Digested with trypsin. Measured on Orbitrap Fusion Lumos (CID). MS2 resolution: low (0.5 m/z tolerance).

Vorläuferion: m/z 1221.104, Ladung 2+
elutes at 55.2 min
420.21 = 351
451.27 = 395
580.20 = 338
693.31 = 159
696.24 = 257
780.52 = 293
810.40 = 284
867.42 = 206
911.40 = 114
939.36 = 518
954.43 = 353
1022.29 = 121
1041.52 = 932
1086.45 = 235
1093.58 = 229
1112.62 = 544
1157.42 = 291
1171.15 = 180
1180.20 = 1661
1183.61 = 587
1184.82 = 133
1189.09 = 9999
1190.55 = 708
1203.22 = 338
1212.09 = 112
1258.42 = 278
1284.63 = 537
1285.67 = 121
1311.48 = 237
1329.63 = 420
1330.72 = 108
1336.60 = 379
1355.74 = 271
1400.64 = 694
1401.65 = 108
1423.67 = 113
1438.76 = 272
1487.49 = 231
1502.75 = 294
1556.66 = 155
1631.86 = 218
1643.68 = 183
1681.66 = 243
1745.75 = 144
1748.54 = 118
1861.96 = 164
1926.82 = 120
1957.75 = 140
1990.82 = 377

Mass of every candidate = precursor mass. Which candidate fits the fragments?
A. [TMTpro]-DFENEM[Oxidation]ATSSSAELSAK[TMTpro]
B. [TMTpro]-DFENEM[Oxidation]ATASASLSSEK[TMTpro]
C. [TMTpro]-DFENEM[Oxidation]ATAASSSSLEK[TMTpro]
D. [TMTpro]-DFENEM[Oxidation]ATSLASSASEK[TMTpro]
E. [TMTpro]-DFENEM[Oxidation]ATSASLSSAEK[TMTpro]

The answer is C.

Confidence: 0.99
Identified fragments: 420.21 b1; 451.27 y1; 580.20 y2; 693.31 y3; 696.24 b3; 780.52 y4; 810.40 b4; 867.42 y5; 939.36 b5; 954.43 y6; 1041.52 y7; 1086.45 b6; 1112.62 y8; 1157.42 b7; 1183.61 y9; 1258.42 b8; 1284.63 y10; 1285.67 y10 isotope; 1311.48 b9-H2O; 1329.63 b9; 1330.72 b9 isotope; 1355.74 y11; 1400.64 b10; 1401.65 b10 isotope; 1487.49 b11; 1502.75 y12; 1556.66 b12-H2O; 1631.86 y13; 1643.68 b13-H2O; 1990.82 b16